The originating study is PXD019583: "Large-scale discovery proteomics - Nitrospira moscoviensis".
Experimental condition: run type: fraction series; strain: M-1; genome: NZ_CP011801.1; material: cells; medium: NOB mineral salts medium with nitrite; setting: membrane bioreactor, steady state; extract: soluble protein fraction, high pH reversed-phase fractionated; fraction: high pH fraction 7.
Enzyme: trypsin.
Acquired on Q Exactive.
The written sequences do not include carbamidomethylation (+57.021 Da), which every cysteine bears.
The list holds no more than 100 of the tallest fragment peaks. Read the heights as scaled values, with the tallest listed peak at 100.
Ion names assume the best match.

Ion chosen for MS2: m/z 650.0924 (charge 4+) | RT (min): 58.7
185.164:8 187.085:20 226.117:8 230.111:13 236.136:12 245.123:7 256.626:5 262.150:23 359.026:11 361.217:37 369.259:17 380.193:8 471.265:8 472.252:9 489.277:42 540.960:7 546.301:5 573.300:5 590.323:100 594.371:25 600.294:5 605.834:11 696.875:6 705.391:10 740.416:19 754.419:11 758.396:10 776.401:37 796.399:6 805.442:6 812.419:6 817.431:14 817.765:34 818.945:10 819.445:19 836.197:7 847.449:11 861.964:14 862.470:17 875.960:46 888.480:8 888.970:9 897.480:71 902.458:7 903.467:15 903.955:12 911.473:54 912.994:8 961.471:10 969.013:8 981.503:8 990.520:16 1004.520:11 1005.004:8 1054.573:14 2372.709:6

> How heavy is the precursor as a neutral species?
2596.340 Da. Working: subtract the proton mass 1.00728 from the m/z, then multiply by 4.

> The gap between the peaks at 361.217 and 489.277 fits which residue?
The difference is 128.060, which corresponds to glutamine (Q), residue mass 128.059.

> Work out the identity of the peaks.
590.323 → y5
911.473 → b17++
875.960 → b16++
489.277 → y4
776.401 → y6
361.217 → y3
594.371 → b5
262.150 → y2
819.445 → b14++ M+1
369.259 → b3
1054.573 → b9
230.111 → int(TQ)
236.136 → y4-H2O++
847.449 → y7
605.834 → b10++
754.419 → b13++
1004.520 → b18++
758.396 → y6-H2O
961.471 → y9
818.945 → b14++
472.252 → y4-NH3
380.193 → y6-NH3++
471.265 → y4-H2O
226.117 → int(PQ)
185.164 → a2
245.123 → y2-NH3
573.300 → y5-NH3
546.301 → b14+++

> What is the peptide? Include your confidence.
#1 VLRPQPTFDRPTVEGGAWTQVSR | near certain

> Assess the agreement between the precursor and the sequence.
Theory gives m/z 650.0950; the error is then -4.0 ppm.